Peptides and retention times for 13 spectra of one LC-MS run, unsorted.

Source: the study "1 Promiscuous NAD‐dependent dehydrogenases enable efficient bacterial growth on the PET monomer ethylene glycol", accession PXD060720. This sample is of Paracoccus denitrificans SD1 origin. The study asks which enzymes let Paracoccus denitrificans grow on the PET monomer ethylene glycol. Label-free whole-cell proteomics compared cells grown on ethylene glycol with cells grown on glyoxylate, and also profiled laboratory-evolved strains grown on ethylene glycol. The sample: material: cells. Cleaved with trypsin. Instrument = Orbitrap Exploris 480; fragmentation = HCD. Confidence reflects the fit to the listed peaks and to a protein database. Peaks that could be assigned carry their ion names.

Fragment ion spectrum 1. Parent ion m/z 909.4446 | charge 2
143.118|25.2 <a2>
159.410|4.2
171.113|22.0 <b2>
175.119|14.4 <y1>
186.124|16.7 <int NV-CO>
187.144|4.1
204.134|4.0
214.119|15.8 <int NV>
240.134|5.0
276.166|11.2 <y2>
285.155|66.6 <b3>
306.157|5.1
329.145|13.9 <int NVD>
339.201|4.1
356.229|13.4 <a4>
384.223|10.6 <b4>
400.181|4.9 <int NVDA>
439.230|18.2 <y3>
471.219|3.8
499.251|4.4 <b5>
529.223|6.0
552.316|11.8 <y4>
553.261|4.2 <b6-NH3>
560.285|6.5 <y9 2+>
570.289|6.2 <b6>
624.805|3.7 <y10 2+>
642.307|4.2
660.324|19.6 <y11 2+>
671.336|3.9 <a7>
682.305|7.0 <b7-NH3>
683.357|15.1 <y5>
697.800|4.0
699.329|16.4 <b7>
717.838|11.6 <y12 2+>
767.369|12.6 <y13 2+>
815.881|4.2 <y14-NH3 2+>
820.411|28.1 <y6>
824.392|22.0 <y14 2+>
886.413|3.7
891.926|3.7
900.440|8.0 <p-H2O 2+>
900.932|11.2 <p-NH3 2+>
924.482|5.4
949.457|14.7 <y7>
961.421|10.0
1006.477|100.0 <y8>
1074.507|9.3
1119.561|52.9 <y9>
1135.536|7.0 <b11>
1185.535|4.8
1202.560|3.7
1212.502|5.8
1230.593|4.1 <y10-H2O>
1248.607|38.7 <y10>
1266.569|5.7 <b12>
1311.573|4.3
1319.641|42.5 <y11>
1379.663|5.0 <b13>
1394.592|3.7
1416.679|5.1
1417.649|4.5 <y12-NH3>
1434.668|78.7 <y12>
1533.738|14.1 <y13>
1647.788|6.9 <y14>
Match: GINVDAEIGEHMLYTR (99%)
RT: 66.6 min

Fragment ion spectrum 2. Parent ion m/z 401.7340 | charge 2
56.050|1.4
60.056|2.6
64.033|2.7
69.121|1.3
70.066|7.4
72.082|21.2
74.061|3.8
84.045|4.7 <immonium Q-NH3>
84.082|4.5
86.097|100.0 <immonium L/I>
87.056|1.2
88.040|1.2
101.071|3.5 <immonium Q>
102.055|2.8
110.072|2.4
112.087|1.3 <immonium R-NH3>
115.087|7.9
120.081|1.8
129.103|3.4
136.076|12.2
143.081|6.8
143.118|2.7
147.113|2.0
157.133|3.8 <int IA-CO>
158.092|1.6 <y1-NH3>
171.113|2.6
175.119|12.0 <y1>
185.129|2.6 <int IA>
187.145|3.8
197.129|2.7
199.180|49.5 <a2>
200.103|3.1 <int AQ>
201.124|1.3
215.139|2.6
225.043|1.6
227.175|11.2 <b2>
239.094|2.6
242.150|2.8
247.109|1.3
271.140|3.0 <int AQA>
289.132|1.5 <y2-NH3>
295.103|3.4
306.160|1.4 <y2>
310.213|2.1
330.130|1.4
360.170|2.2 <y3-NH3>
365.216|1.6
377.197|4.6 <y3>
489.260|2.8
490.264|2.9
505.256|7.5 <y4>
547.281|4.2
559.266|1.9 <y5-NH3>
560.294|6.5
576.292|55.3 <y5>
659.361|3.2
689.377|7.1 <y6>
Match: LIAQAMR (99%)
RT: 23.5 min

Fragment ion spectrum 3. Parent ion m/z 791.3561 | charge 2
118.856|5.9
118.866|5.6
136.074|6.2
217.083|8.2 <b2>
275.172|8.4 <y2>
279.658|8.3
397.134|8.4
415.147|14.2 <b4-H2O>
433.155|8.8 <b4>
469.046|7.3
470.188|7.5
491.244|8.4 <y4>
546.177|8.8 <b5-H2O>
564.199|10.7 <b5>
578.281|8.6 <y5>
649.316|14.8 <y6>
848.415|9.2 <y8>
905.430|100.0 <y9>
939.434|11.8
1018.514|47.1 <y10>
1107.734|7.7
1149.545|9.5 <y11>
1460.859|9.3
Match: ESDTMIGAQASSEQK (99%)
RT: 19.6 min

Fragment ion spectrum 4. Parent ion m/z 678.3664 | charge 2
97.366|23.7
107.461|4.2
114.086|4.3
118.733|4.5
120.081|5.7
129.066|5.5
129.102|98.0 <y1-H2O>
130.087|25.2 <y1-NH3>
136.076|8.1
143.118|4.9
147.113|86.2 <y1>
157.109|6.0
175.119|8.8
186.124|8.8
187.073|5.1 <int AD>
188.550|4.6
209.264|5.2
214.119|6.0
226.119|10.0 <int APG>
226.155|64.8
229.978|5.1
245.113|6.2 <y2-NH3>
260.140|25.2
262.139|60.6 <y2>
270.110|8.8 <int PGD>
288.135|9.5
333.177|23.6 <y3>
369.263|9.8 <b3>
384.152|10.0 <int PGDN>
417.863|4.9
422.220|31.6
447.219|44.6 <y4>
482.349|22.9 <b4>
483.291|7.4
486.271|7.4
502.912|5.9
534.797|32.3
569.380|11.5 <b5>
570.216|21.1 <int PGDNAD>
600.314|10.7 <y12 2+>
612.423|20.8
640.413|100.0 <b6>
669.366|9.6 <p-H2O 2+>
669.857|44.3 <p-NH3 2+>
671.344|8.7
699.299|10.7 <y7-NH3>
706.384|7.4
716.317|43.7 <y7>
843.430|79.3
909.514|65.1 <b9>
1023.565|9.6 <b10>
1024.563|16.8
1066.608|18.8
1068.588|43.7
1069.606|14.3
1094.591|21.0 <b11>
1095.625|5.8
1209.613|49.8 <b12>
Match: RVLISAPGDNADK (99%)
RT: 25.9 min

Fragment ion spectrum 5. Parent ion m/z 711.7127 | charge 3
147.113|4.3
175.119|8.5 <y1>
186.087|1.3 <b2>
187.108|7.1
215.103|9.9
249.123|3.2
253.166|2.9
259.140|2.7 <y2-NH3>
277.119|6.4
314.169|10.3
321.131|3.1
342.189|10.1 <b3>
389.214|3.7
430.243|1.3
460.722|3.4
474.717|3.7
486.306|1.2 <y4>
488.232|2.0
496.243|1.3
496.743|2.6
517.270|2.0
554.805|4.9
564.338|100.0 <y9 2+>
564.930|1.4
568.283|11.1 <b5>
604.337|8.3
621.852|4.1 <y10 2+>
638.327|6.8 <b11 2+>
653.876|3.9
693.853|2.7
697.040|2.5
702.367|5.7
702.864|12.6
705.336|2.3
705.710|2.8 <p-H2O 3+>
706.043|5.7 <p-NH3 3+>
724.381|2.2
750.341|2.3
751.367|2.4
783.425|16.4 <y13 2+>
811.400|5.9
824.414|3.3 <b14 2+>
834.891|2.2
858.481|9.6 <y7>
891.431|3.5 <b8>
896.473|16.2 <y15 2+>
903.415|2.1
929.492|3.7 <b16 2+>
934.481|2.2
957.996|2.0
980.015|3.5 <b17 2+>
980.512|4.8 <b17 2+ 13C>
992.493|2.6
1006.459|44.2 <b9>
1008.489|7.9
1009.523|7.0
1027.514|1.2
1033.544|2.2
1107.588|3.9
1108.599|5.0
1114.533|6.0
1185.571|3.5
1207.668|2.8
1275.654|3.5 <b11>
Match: ANRPEPPEDLRPQFPLTR (99%)
RT: 53.9 min

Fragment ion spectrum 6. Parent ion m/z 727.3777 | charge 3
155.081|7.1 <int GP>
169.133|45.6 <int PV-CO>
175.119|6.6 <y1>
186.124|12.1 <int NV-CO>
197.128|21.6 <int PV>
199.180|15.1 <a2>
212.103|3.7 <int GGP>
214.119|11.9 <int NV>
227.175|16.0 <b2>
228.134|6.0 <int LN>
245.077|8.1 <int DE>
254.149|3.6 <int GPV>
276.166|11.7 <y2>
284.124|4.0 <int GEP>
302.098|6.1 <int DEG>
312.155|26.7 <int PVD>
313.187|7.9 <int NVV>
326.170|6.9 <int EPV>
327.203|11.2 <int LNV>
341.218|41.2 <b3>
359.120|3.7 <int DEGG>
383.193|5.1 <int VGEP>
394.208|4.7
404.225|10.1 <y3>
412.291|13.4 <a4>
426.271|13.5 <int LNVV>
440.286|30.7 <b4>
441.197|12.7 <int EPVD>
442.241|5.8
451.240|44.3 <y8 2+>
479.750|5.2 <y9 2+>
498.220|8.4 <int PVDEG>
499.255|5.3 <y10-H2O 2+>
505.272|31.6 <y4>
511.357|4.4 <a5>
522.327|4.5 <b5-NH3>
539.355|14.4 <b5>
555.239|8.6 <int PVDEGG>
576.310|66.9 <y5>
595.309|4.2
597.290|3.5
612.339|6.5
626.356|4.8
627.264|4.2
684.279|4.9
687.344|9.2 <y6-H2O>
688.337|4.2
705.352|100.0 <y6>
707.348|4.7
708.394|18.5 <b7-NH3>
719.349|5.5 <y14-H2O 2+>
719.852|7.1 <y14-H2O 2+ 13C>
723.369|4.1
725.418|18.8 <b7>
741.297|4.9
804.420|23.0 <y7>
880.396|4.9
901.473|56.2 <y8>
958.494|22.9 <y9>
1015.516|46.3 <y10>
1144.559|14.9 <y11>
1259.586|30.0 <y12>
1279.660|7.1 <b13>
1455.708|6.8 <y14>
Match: ILNVVGEPVDEGGPVEATQTR (99%)
RT: 58.0 min

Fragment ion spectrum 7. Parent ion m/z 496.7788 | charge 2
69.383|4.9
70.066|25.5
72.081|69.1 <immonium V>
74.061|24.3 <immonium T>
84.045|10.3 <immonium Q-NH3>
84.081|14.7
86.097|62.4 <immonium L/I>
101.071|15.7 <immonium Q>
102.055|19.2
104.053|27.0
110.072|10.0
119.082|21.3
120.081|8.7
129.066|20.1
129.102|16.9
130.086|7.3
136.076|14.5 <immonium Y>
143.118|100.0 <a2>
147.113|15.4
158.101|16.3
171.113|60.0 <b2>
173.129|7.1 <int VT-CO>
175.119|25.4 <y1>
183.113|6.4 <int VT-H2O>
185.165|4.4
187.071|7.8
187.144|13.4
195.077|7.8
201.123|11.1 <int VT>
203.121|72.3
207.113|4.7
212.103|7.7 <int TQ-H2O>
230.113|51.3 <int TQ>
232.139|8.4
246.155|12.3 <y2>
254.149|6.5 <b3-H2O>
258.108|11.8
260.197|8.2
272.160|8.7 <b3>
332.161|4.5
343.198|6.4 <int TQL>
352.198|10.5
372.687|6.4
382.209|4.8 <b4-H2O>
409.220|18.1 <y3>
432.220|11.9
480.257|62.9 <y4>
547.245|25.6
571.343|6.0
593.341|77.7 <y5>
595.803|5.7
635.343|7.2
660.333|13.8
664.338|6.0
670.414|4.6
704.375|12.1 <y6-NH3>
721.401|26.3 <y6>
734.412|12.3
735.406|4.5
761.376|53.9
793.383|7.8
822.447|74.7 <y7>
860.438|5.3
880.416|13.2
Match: AVTQLAYAR (99%)
Likely also present: MVTLDAEGR, 2+, precursor 496.25. Ions: y2 = 232.139; b3 = 332.161; y4 = 432.220; y5 = 547.245; y6 = 660.333; y7 = 761.376
RT: 29.0 min

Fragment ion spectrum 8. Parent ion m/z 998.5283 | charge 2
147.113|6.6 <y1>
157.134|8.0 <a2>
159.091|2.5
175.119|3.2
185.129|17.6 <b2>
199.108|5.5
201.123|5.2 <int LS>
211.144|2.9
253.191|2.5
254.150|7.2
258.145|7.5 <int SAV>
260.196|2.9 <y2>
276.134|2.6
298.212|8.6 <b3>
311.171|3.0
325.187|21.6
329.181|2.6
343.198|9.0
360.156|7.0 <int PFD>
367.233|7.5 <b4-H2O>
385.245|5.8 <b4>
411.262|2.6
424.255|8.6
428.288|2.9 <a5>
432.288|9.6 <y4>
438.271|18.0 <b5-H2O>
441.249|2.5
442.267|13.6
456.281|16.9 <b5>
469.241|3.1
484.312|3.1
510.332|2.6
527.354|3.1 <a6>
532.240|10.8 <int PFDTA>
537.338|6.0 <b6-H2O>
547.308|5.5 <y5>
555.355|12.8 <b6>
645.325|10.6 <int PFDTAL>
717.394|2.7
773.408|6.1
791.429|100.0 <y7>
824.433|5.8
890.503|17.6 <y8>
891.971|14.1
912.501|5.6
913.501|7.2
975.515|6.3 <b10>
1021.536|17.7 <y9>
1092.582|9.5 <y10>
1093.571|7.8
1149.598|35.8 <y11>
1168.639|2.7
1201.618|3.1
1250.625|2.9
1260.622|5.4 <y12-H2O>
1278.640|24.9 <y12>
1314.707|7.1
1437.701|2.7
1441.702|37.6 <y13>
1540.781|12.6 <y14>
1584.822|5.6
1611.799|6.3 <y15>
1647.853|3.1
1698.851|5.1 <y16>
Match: ALLSAVYEGAMVPFDTALK (99%)
RT: 103.4 min

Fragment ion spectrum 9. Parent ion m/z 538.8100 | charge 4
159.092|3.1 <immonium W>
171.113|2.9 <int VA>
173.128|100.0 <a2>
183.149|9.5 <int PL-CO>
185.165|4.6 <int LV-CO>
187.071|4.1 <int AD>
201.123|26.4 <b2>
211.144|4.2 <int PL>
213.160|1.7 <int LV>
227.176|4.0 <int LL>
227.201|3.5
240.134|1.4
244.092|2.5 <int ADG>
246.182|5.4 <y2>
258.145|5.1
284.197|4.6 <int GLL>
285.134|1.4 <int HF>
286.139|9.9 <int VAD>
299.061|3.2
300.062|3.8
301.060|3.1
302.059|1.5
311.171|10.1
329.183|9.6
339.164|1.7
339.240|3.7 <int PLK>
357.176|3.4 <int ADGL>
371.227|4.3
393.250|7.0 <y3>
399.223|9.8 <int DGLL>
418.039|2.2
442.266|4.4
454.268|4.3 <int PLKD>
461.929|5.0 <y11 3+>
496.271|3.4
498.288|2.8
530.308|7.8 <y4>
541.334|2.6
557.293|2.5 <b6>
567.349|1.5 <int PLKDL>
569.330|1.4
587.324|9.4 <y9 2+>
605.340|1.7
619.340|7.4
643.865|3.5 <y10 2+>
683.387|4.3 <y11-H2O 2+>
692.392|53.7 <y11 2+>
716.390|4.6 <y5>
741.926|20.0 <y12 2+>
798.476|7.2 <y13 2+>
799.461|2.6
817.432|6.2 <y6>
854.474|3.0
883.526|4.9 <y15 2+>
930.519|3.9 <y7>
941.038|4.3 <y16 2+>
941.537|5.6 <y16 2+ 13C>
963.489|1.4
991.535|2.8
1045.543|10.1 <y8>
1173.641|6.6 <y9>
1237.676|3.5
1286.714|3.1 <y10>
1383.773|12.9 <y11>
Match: TVADGLLVPLKDLTWHFVK (99%)
RT: 101.7 min

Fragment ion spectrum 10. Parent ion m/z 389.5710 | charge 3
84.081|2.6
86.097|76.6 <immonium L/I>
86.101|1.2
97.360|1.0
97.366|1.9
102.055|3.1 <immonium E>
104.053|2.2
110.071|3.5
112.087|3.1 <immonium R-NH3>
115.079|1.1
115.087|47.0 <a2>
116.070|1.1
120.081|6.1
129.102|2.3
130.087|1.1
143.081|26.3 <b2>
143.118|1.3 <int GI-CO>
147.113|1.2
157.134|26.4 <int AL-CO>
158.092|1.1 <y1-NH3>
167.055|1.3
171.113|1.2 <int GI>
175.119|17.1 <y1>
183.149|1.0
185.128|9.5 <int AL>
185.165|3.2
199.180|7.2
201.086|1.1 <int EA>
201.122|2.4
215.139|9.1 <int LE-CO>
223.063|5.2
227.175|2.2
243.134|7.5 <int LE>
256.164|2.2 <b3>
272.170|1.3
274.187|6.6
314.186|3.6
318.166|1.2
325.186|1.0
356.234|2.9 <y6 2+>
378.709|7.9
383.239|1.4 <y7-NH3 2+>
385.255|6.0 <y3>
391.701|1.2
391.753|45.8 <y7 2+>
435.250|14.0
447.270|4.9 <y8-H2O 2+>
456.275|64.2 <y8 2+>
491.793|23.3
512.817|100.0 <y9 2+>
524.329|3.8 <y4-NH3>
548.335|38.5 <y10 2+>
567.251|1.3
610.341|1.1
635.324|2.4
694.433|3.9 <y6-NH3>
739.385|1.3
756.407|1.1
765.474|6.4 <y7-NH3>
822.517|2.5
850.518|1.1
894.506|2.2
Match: AALEAGIRPIR (99%)
RT: 35.1 min

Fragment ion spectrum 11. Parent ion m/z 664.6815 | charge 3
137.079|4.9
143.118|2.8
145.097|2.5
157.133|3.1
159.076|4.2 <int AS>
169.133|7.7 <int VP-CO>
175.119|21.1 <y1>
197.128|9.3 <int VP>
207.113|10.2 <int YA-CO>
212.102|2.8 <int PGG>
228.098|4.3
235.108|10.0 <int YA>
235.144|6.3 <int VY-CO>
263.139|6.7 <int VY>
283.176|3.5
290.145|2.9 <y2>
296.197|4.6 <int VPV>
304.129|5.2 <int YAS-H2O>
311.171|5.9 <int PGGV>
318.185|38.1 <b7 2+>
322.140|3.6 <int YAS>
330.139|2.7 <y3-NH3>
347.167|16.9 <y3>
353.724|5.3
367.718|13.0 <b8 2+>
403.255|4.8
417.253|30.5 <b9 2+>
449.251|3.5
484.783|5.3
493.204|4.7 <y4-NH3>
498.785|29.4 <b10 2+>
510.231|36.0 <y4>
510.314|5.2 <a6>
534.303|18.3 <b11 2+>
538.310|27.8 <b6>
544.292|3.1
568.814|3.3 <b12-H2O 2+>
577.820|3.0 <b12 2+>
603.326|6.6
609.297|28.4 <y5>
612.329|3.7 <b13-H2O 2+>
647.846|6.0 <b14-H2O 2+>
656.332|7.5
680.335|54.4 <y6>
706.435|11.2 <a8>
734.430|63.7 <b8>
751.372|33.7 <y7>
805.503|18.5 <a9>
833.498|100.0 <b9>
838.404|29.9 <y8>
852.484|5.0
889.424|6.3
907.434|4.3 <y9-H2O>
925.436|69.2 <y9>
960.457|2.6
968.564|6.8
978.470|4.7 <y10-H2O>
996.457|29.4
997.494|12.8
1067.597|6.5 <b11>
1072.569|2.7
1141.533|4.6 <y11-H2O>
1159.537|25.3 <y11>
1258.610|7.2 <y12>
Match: ARPGGVPVVYASSAAVYGDR (99%)
RT: 50.0 min

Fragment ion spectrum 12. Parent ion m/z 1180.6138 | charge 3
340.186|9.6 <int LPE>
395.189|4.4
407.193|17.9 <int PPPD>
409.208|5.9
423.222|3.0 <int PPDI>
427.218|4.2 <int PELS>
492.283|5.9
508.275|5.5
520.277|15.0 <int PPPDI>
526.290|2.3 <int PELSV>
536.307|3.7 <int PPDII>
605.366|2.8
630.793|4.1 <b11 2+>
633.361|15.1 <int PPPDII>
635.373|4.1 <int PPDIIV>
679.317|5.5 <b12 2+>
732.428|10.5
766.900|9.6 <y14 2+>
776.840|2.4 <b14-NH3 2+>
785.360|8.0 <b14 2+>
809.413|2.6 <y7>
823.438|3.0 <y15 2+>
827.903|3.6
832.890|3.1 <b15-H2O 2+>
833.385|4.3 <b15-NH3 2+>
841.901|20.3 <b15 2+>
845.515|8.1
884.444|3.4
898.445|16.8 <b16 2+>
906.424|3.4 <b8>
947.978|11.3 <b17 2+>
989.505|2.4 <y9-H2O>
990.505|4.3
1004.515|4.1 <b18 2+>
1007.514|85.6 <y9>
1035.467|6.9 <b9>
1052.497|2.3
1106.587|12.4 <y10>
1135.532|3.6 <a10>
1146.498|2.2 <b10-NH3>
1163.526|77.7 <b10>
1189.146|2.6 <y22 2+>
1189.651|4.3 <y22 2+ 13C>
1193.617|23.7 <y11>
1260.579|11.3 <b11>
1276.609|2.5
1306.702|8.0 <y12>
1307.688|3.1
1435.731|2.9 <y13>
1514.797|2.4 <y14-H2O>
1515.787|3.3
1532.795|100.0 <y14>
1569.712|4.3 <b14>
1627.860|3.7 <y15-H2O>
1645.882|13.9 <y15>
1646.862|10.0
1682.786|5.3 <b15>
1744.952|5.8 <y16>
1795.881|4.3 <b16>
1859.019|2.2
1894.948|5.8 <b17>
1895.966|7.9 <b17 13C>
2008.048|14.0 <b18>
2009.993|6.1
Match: GFFAAFHQEQPPPDIIVLPELSVPTGYEATLR (99%)
RT: 107.7 min

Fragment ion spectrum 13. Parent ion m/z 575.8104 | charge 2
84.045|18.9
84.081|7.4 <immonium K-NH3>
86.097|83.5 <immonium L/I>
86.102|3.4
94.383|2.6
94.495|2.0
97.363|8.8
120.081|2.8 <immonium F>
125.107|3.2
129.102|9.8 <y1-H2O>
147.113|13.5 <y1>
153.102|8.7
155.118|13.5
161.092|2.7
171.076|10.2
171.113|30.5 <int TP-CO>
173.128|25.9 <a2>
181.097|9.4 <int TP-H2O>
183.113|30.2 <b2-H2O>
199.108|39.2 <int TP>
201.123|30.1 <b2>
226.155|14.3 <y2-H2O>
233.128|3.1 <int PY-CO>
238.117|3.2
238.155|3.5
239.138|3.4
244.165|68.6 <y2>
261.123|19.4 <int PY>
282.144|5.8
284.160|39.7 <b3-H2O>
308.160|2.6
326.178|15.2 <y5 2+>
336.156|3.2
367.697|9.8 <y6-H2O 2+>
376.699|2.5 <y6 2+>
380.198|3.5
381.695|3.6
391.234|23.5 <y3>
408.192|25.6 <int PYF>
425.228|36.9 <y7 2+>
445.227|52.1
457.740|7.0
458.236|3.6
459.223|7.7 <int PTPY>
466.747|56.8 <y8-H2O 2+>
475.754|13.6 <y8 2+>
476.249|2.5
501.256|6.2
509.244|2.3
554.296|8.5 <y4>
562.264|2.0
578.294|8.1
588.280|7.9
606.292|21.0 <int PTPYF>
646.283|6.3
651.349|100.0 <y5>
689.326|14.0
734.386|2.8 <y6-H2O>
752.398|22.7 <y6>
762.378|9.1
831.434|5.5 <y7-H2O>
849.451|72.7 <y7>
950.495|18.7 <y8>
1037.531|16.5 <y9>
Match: LSTPTPYFPK (99%)
RT: 51.3 min